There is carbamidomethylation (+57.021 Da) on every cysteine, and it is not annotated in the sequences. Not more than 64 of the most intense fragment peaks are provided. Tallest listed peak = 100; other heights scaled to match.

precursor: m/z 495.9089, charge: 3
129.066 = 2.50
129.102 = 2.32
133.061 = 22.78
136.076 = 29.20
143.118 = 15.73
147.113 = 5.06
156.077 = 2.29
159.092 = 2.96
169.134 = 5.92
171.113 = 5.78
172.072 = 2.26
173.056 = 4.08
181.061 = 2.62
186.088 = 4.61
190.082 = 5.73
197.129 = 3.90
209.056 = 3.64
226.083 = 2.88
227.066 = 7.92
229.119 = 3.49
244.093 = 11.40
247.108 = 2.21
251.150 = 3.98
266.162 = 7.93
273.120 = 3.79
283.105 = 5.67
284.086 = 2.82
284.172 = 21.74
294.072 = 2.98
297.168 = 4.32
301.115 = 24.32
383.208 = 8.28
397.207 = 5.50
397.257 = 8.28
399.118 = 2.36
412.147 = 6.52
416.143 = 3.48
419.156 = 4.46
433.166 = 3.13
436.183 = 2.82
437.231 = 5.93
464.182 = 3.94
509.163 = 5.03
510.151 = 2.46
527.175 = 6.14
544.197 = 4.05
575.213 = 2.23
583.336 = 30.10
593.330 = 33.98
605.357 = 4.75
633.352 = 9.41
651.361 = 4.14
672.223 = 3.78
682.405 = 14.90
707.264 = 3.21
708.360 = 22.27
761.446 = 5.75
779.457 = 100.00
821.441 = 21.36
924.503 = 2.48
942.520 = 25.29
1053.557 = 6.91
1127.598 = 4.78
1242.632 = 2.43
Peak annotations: 779.457 (y6); 583.336 (y4); 136.076 (imm. Y); 942.520 (y7); 301.115 (internal QN(+0.98)G); 284.172 (y2); 682.405 (y5); 244.093 (b2); 633.352 (internal PVWLH); 383.208 (internal PVW); 397.257 (y3); 266.162 (y2-H2O); 227.066 (b2-NH3); 1053.557 (y8-NH3); 527.175 (b5-NH3); 437.231 (internal WLH); 169.134 (internal PV-CO); 147.113 (y1); 1127.598 (y9); 186.088 (internal GQ); 173.056 (internal N(+0.98)G); 544.197 (b5); 251.150 (internal LH); 197.129 (internal PV); 416.143 (b4); 707.264 (b6); 159.092 (imm. W); 226.083 (b2-H2O); 1242.632 (y10); 399.118 (b4-NH3); 129.102 (y1-H2O)
Top candidate: DQN(+0.98)GQYPVWLHK (prob. 0.98)
Calculated mass: 1484.7048 Da
Precursor error: +0.0 ppm
Intensity explained: 63%
Cleavages seen: 10 of 11
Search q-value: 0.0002
Order taken from the database: D1-Q2

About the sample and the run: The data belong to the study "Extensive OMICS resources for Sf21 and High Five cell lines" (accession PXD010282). Species listed for the study: Spodoptera frugiperda and Trichoplusia ni. Experimental condition: strain: High Five; material: cells; extract: tryptic peptides, high pH reversed-phase prefractionated; method: MaxQuant Andromeda peak list, HCD FTMS. Proteolysis: trypsin. Fragment peaks have been charge-reduced to 1+ wherever their charge could be determined.